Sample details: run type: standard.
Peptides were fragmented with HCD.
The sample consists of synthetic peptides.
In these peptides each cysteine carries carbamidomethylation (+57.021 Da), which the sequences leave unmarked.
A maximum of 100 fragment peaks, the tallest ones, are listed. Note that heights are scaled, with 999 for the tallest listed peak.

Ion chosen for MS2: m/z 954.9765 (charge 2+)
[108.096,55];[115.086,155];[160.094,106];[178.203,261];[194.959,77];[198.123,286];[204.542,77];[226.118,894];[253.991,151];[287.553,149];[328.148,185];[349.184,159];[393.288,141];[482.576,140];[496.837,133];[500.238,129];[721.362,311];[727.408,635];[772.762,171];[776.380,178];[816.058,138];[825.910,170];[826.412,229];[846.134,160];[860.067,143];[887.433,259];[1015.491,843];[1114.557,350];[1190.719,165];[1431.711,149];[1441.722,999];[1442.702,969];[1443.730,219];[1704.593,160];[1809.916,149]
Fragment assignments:
y3 +SSR: 349.184
y7: 727.408
y8 +C: 887.433
y10 +GA: 1015.491
y11 +V: 1114.557
y14 +PTE: 1441.722
y14²⁺: 721.362
y15-H2O²⁺: 776.380
int. PTE: 328.148
Peptide call: LEPQPTEVGACPPALSSR
How sure: 90%
Mods: only the fixed ones | Elemental formula: C81H133N23O28S | Precursor error: -1.4 ppm | Cleavages seen: 6 of 17